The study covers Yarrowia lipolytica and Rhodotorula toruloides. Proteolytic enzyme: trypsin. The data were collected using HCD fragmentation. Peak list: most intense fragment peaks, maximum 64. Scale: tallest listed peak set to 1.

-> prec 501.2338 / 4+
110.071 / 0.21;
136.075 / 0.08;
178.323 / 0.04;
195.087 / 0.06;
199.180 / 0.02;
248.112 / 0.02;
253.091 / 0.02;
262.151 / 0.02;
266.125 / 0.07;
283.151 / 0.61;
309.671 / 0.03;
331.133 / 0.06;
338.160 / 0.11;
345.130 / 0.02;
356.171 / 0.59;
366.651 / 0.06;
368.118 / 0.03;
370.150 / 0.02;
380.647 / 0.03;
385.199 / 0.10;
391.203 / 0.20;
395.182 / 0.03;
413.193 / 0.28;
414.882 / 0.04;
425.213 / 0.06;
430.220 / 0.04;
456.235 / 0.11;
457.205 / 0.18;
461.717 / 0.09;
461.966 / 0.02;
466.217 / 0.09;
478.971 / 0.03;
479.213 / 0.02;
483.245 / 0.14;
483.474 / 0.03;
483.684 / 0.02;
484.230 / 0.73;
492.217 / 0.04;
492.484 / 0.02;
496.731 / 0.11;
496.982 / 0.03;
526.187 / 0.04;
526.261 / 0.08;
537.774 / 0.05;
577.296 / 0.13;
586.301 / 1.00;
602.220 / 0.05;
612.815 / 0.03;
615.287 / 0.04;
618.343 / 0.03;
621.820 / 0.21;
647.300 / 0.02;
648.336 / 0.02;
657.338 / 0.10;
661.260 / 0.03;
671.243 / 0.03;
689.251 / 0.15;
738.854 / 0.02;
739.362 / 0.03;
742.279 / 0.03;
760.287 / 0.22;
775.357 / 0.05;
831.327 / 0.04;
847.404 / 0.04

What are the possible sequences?
ASHDDYAAPARPSHTYSR
Probability: 99%

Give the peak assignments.
110.071: imm H; 136.075: imm Y; 253.091: int HD; 262.151: y(2); 345.130: b(6)(2+); 368.118: int HDD; 380.647: b(7)(2+); 391.203: y(10)(3+); 414.882: y(11)(3+); 425.213: y(3); 461.717: y(16)(4+); 461.966: y(16)(4+) iso1; 483.474: y(17)(4+); 496.731: precursor-18(4+); 496.982: precursor-17(4+); 526.187: b(5); 526.261: y(4); 537.774: y(9)(2+); 577.296: y(10)-18(2+); 586.301: y(10)(2+); 612.815: y(11)-18(2+); 615.287: y(16)(3+); 621.820: y(11)(2+); 648.336: y(12)-18(2+); 657.338: y(12)(2+); 661.260: a(6); 671.243: b(6)-18; 689.251: b(6); 742.279: b(7)-18; 760.287: b(7); 831.327: b(8); 847.404: y(7)